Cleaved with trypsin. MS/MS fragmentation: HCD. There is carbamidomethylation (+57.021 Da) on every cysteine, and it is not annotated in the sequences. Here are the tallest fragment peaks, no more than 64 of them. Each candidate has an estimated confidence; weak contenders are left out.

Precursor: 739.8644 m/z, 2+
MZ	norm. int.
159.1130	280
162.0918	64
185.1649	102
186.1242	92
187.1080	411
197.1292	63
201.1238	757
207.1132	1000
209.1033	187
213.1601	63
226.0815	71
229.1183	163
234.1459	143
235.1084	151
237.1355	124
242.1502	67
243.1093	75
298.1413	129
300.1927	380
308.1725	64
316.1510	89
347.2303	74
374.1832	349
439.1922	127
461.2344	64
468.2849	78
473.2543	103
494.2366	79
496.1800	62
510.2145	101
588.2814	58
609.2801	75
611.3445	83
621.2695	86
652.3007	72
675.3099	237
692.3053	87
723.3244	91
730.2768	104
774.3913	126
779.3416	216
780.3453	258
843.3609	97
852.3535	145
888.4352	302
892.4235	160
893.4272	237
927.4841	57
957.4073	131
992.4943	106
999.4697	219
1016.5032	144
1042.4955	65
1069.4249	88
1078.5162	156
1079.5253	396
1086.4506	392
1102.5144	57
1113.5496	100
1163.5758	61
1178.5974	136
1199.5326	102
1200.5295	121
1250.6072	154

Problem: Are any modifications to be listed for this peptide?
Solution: No reportable modification.

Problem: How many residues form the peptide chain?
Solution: 12 amino acid residues.

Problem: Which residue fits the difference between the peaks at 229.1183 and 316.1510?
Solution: It works out to 87.0327, which fits serine (S) (residue mass 87.0320).

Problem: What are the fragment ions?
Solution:
201.12 → a_2
229.12 → b_2
234.15 → y_2
298.14 → b_3-H2O
316.15 → b_3
347.23 → y_3
611.34 → y_5
888.44 → y_7
999.47 → y_8-NH3
1016.50 → y_8
1163.58 → y_9
1250.61 → y_10

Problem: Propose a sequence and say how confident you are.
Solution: DISFQNYTYLSK
ID confidence: 99%
Looks chimeric with: SVLVSVLSACGQEK [z=2] - b_2 187.11, b_3 300.19, y_4 461.23, y_5 621.27, y_6 692.31, y_7 779.34, y_8 892.42, y_10 1078.52